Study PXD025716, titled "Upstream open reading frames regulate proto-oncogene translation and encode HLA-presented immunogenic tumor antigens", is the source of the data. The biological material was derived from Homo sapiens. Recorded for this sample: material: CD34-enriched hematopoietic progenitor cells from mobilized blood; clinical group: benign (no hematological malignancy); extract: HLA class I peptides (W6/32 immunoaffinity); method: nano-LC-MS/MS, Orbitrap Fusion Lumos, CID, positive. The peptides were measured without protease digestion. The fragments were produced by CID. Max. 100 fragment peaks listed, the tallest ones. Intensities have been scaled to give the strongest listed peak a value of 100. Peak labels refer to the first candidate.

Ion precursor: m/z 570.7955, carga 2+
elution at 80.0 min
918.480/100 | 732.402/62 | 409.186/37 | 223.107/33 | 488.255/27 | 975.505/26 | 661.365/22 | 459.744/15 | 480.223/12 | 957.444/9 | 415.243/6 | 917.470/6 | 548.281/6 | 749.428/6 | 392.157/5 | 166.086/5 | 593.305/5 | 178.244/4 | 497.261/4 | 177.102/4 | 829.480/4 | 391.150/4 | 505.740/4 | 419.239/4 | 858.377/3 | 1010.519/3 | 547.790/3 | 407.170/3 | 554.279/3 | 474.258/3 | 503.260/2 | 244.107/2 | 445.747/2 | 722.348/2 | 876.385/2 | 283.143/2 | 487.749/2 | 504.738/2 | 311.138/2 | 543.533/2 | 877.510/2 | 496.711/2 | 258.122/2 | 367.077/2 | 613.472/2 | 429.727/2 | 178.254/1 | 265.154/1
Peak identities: 166.086 (y1), 223.107 (y2), 244.107 (int. WG), 258.122 (int. AW), 409.186 (y3), 419.239 (b3), 459.744 (b7++), 480.223 (y4), 488.255 (b8++), 548.281 (b4), 593.305 (y5), 661.365 (b5), 722.348 (y6), 732.402 (b6), 918.480 (b7), 975.505 (b8)
Leading candidate: RYVELAWGF
Conf.: secure, 99%
Competing matches: none in contention
Modifications: none
Elemental formula: C56H77N13O13
Theoretical neutral mass: 1139.5764 Da
Precursor error: +0.1 ppm
Bond coverage: 6 of 8
Source protein: Protein orai-3 (ORAI3, Q9BRQ5)
Residues: 145-153
Measured neutral mass: 1139.576 Da
Residues the ladder does not order: R1-V3